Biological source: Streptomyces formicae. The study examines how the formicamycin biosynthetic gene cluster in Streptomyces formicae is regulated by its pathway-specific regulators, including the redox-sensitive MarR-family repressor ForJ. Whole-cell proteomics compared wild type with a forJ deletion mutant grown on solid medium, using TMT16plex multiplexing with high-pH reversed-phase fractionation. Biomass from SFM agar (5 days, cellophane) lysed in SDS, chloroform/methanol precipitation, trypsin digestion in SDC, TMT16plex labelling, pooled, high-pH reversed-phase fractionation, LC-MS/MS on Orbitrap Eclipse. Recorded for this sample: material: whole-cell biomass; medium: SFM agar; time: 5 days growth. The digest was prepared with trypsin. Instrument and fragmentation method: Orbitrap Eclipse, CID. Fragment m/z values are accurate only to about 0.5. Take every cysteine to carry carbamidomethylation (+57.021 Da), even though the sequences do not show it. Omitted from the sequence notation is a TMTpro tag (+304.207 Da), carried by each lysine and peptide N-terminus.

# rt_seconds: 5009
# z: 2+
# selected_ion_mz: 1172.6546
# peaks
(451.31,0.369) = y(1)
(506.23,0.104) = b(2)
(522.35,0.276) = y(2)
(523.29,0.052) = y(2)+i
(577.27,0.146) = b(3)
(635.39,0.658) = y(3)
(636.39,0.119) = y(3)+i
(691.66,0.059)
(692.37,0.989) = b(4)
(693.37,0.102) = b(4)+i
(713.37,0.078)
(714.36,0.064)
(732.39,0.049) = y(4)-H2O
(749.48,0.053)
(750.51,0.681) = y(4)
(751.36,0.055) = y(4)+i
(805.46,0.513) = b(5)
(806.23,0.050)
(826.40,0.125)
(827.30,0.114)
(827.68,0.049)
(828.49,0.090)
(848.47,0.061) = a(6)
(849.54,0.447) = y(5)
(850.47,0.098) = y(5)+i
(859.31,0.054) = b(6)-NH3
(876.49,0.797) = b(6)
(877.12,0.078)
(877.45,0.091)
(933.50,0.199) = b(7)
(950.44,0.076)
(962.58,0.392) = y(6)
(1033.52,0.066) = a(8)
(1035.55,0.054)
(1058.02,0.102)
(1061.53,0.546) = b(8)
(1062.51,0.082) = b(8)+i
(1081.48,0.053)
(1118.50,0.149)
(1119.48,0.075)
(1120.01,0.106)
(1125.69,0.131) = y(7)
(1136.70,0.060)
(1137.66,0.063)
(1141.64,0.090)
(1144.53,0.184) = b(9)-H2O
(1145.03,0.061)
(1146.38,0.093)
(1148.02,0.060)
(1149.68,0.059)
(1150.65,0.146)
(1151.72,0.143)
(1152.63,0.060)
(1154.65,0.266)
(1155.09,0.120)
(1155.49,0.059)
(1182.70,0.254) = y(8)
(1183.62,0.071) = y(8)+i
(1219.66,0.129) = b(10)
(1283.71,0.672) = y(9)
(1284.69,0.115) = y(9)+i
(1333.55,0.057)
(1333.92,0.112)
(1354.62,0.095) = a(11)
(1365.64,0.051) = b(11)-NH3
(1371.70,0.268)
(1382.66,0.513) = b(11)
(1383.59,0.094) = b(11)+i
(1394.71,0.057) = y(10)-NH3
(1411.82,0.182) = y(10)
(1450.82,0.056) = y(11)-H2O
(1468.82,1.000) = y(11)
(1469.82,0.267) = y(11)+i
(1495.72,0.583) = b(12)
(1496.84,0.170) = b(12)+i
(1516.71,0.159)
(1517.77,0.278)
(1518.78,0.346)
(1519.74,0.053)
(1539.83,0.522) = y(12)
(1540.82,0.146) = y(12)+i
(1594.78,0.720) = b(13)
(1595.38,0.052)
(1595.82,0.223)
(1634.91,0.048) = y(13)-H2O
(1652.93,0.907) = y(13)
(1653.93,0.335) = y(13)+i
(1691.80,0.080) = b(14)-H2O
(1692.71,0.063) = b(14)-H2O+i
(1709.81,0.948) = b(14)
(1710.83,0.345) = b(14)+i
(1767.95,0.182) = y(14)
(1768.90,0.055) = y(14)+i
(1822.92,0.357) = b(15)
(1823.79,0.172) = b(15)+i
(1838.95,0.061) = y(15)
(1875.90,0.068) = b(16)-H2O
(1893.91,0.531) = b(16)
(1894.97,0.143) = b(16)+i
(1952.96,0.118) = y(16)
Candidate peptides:
1) SNADLAGQTGYLVDLAK, probability 0.99
Modifications: only the fixed ones; Elemental formula: C91[13C]14H172N22[15N]4O33; Share of listed intensity explained: 80%; Bond coverage: 16 of 16; Protein: Multimodular transpeptidase-transglycosylase (KY5_4042c, A0A291QB82); Protein positions: 398-414; Species: Streptomyces formicae; Measured neutral mass: 2343.295 Da